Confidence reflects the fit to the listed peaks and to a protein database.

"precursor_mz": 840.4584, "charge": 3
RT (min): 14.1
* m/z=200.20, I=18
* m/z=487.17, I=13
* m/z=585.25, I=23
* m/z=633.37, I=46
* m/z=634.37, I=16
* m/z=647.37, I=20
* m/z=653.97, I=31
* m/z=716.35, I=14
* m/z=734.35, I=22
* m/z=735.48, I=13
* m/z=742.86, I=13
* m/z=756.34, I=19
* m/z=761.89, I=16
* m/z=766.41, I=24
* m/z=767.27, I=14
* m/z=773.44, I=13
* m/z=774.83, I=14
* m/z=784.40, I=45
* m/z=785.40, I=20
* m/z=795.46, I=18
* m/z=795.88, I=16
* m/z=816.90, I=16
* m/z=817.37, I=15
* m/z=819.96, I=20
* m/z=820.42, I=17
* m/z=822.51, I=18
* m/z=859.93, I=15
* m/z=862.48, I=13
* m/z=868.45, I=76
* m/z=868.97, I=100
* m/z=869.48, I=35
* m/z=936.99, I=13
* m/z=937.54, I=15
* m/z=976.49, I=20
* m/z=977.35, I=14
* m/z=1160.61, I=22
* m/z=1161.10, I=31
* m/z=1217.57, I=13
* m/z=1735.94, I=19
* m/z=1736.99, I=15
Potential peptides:
1. AKSSTATHPPGPAVQLNKTPSSSKK 0.90
Modifications: none; Calculated mass: 2518.3503 Da; Precursor mass error: +1.2 ppm; Intensity explained: 61%; Backbone bonds with an ion: 11 of 24; Protein: Ribosomal RNA processing protein 1 homolog B (RRP1B, Q14684); Protein positions: 659-683
Ion assignments: 633.37: y6; 734.35: y7; 862.48: y8; 976.49: y9; 1217.57: y11; 742.86: y14²⁺; 819.96: y16²⁺; 1735.94: y17; 868.97: y17²⁺; 936.99: y18²⁺; 1161.10: y23²⁺; 816.90: y24³⁺; 200.20: b2; 647.37: b7; 784.40: b8; 766.41: b8-H2O; 756.34: a8; 859.93: y17-NH3²⁺ or y17-H2O²⁺; 634.37: y6 13C; 735.48: y7 13C; 767.27: b8-H2O 13C; 785.40: b8 13C; 977.35: y9 13C; 1736.99: y17 13C

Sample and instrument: Organism of origin: Homo sapiens. Proximity labeling with split TurboID in HEK293A cells co-transfected with NTD-RRP1B and CTD-PP1g, labeled with biotin for 4 h, to identify proteins near the RRP1B–PP1γ complex. Biotinylated proteins were affinity-purified and either digested on-bead or separated by SDS-PAGE. Conditions of this sample: strain: HEK293A; material: cells; genotype: co-transfected NTD-RRP1B and CTD-PP1g split TurboID; treatment: biotin labeling; time: 4 h biotin labeling; extract: streptavidin affinity purification, on-bead digestion. The sample was digested using trypsin. Fragment spectra were generated by HCD and measured on LTQ Orbitrap. Fragments were measured at unit resolution, so match them within 0.5 m/z.